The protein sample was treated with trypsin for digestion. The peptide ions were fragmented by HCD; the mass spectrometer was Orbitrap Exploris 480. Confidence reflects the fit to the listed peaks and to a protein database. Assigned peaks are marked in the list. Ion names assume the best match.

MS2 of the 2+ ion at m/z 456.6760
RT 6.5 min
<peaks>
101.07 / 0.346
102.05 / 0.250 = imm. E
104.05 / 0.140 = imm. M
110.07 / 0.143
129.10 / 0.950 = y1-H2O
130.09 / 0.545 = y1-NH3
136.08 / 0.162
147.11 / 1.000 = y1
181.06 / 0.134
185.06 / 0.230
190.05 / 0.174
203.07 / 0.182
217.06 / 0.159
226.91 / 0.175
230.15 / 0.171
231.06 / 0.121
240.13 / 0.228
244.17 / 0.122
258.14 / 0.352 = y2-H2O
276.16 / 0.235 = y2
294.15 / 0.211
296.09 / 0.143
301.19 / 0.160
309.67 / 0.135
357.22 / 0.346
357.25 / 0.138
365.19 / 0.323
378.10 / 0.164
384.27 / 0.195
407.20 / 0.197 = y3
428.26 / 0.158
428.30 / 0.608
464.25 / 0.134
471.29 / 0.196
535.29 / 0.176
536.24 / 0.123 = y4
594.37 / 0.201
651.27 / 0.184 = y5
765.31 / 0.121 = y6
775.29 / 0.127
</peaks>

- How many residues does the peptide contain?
  7 residues long.

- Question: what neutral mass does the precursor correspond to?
  First m/z − 1.00728, then × 2: 911.337 Da.

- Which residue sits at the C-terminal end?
  Lysine, K.

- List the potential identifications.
  M(ox)NDEMEK (confidence 99%)

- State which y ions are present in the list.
  y1, y2, y3, y4, y5 and y6.